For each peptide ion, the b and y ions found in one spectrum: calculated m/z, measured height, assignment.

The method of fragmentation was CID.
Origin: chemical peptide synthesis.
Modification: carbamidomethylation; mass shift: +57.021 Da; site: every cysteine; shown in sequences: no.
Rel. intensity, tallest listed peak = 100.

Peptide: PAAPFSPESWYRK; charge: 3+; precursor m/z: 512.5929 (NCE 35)
(169.097 10) [b2]
(240.134 12) [b3]
(326.682 2) [y4++]
(370.198 10) [y5++]
(466.277 4) [y3]
(483.246 19) [y7++]
(484.255 4) [b5]
(526.762 5) [y8++]
(571.287 6) [b6]
(600.296 3) [y9++]
(648.822 100) [y10++]
(652.357 3) [y4]
(684.341 92) [y11++]
(695.333 2) [b12++]
(719.859 41) [y12++]
(739.389 6) [y5]
(797.383 3) [b8]
(965.484 4) [y7]
(1052.516 1) [y8]

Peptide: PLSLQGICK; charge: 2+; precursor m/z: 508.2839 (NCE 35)
(211.144 15) [b2]
(298.176 8) [b3]
(307.143 10) [y2]
(411.260 4) [b4]
(420.228 1) [y3]
(459.758 4) [y8++]
(477.249 22) [y4]
(539.319 8) [b5]
(596.340 1) [b6]
(605.308 13) [y5]
(709.424 4) [b7]
(718.392 9) [y6]
(805.424 100) [y7]
(869.455 5) [b8]
(918.508 17) [y8]

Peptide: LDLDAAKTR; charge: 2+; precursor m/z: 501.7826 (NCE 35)
(175.119 2) [y1]
(229.118 14) [b2]
(273.672 10) [y5++]
(276.167 10) [y2]
(331.185 7) [y6++]
(342.202 4) [b3]
(387.727 100) [y7++]
(404.262 13) [y3]
(414.727 6) [b8++]
(445.241 41) [y8++]
(457.229 12) [b4]
(475.299 26) [y4]
(528.266 5) [b5]
(546.336 31) [y5]
(599.304 5) [b6]
(661.363 31) [y6]
(727.398 3) [b7]
(774.447 18) [y7]
(828.446 2) [b8]
(889.474 4) [y8]

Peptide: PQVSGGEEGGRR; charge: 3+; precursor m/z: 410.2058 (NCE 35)
(175.119 1) [y1]
(223.135 5) [y4++]
(226.119 17) [b2]
(287.656 9) [y5++]
(325.187 5) [b3]
(445.263 1) [y4]
(452.715 30) [y9++]
(502.249 100) [y10++]
(527.749 1) [b11++]
(566.279 15) [y11++]
(655.305 1) [b7]

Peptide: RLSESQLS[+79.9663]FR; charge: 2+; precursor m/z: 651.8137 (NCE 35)
(270.192 12) [b2]
(322.187 100) [y2]
(357.224 8) [b3]
(409.184 1) [y6++]
(473.705 5) [y7++]
(486.267 41) [b4]
(489.186 26) [y3]
(491.224 5) [b8++]
(564.758 6) [b9++]
(573.299 7) [b5]
(602.270 35) [y4]
(701.358 18) [b6]
(814.442 30) [b7]
(817.360 25) [y6]
(946.403 3) [y7]
(981.440 3) [b8]
(1033.435 12) [y8]
(1128.509 4) [b9]
(1146.519 2) [y9]

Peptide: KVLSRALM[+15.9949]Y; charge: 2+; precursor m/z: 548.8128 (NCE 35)
(182.081 2) [y1]
(228.171 7) [b2]
(329.117 14) [y2]
(341.255 4) [b3]
(384.758 4) [b7++]
(435.231 4) [y7++]
(442.201 3) [y3]
(458.276 56) [b8++]
(513.238 2) [y4]
(584.388 5) [b5]
(655.425 6) [b6]
(669.339 5) [y5]
(756.371 26) [y6]
(768.509 22) [b7]
(869.455 100) [y7]
(915.544 2) [b8]
(968.523 56) [y8]